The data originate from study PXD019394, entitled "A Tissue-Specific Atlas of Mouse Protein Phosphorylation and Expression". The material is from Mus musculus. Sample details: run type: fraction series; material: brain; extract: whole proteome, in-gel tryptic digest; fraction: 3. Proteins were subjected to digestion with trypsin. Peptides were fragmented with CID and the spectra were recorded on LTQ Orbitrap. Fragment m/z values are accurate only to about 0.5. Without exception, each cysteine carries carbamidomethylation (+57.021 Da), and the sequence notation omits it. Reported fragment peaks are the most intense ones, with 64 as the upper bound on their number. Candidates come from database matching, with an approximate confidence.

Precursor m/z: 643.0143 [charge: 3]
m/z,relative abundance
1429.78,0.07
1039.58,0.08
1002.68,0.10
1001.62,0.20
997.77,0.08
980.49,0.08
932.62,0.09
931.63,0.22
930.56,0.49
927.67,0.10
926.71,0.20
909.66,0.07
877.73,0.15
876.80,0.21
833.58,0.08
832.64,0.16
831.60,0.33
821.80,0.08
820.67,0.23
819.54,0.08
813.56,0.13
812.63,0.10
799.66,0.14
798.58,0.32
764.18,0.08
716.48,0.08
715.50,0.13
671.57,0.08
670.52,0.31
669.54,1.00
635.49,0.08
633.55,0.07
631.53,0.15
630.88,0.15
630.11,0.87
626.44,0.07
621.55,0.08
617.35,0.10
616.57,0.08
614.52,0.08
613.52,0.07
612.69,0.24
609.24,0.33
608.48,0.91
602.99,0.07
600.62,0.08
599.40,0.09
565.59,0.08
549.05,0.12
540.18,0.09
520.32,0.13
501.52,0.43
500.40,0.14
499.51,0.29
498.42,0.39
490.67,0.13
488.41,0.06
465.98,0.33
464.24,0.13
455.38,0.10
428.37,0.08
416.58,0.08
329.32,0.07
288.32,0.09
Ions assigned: [(288.32, "y2 +LR"), (498.42, "y4 +PI"), (669.54, "y6 +GN"), (798.58, "y7 +E"), (926.71, "y8 +Q"), (997.77, "y9 +A"), (549.05, "y10++ +V"), (831.60, "b8"), (416.58, "b8++"), (930.56, "b9 +V"), (465.98, "b9++"), (1001.62, "b10 +A"), (501.52, "b10++"), (565.59, "b11++ +Q"), (630.11, "b12++ +E"), (1429.78, "b14 +GN"), (715.50, "b14++"), (764.18, "b15++ +P"), (820.67, "b16++ +I"), (909.66, "y8-NH3"), (813.56, "b8-H2O"), (488.41, "a5"), (670.52, "y6 M+1"), (799.66, "y7 M+1"), (832.64, "b8 M+1"), (927.67, "y8 M+1"), (931.63, "b9 M+1"), (1002.68, "b10 M+1")]
Putative IDs: {"PALAYESVVAQEGNPILR": "90%"}
Modifications: none | Molecular formula: C86H139N23O27 | Precursor error: -0.0 ppm | Intensity explained: 58% | Bonds covered: 8 of 17 | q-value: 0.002 | Protein's organism: Mus musculus | Neutral mass: 1926.021 Da | Order taken from the database: P1-V8, G13-N14, L17-R18